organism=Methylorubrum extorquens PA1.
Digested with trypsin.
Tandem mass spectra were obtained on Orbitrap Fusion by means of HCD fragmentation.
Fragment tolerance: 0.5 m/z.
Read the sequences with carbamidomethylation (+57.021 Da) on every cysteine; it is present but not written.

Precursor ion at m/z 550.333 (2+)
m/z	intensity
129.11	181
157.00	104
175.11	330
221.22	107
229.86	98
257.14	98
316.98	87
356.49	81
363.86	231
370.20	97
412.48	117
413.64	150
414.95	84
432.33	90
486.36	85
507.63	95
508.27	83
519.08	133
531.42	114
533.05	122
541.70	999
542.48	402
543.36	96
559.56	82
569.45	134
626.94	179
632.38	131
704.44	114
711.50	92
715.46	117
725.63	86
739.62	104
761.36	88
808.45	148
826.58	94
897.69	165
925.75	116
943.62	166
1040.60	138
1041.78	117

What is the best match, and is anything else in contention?
RIVAEGLSVR [0.99]

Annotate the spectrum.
{"175.11": "y1", "531.42": "y5", "943.62": "y9", "569.45": "b5", "739.62": "b7", "826.58": "b8", "925.75": "b9", "808.45": "b8-H2O", "129.11": "a1", "412.48": "a4", "541.70": "parent-H2O^2"}